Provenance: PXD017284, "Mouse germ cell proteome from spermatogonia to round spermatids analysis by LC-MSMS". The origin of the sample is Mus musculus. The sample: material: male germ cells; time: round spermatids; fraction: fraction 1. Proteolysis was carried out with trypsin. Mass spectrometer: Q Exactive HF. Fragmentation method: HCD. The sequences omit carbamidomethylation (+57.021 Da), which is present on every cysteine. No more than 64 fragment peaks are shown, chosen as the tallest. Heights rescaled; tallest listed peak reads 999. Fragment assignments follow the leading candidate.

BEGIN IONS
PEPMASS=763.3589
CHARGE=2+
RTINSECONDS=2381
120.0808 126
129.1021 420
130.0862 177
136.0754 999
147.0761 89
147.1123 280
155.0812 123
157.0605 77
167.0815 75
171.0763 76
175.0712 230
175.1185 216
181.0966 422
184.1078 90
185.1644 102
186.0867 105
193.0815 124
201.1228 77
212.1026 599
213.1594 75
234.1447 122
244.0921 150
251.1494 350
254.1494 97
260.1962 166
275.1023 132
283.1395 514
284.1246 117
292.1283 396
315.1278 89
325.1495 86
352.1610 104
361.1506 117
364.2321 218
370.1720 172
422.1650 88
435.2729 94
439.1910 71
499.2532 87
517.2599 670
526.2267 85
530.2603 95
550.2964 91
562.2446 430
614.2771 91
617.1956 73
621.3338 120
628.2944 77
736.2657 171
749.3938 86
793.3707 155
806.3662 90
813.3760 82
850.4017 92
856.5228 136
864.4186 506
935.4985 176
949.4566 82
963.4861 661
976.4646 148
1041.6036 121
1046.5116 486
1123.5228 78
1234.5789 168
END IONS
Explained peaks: 147.11 (y1), 234.14 (y2), 517.26 (y5), 793.37 (y7), 949.46 (y9), 1046.51 (y10), 292.13 (b2), 129.10 (y1-H2O), 130.09 (y1-NH3), 499.25 (y5-H2O), 628.29 (y6-H2O), 275.10 (b2-NH3), 361.15 (b3-H2O), 254.15 (internal PGV), 284.12 (internal PAD), 530.26 (internal PGVFE), 120.08 (F immonium), 136.08 (Y immonium)
Match: YQSTPGVFEPADSK
P(correct): 99%
Alternative assignments: nothing close
Mods: none
Elemental formula: C68H100N16O24
Monoisotopic mass: 1524.7096 Da
Bonds covered: 7 of 13
Measured neutral mass: 1524.703 Da
Stretches of unproven order: Y1-Q2, S3-T4, G6-V7, F8-E9, P10-D12